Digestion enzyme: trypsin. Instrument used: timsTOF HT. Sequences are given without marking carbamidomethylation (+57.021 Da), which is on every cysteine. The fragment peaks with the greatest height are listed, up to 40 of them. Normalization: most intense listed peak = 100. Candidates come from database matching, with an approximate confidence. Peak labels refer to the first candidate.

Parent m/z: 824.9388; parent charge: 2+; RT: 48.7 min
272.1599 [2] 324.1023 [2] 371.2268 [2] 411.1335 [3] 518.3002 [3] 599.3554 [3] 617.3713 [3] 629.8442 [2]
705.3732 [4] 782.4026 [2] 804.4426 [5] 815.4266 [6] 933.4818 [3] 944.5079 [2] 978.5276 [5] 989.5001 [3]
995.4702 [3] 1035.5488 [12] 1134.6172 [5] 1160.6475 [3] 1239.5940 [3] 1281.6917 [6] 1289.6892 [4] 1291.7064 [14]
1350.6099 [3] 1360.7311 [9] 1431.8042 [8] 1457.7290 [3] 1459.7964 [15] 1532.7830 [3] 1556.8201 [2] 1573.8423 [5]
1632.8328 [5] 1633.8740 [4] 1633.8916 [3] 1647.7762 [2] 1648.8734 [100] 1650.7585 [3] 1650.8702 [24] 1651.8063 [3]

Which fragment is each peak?
y(9)	944.5079
y(12) +PHL	1291.7064
b(6)	705.3732
b(7) +V	804.4426
b(8) +E	933.4818
b(10) +KV	1160.6475
b(11) +E	1289.6892
b(12) +A	1360.7311
b(13) +V	1459.7964
b(14) +N	1573.8423
b(14)-NH3	1556.8201
a(13)	1431.8042
parent	1648.8734

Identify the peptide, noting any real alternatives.
#1 (pyro)-QFVPHLVEKVEAVNG, probability 99%

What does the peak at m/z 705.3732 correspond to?
m/z 705.3732 is labelled b(6), which refers to the first 6 residues (QFVPHL), charge 1+.

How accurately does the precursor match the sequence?
The m/z calculates to 824.9383, so the error is +0.6 ppm.

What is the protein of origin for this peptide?
NifU family protein (D1631_16100, A0A3M7L5M2), residues 278 to 292.